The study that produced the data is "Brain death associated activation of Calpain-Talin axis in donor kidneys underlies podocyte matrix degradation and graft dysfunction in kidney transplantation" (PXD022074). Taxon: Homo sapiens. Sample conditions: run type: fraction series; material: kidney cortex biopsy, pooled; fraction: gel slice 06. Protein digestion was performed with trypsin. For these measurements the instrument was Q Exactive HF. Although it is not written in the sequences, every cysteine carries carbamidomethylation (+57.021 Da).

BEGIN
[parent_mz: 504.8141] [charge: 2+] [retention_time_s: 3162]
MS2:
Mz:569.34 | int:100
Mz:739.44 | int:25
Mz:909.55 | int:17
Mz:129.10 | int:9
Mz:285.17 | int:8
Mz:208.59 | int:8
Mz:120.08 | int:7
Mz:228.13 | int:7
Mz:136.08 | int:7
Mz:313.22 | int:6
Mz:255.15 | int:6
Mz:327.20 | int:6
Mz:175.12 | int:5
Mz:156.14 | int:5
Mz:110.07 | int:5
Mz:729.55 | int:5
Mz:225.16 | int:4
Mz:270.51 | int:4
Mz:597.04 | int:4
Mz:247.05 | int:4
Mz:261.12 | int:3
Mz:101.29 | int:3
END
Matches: {"VGLGLPLSPR": "confident, 99%"}
Modified residues: none
Molecular formula: C46H81N13O12
Precursor error: +0.9 ppm
Taxon: Homo sapiens
Order taken from the database: G2-L3, P6-P9
Peak identities: a2 = 129.10 | y1 = 175.12 | int(GLG) = 228.13 | y2-NH3 = 255.15 | y5(2+) = 285.17 | b4 = 327.20 | y5 = 569.34 | y7 = 739.44 | y9 = 909.55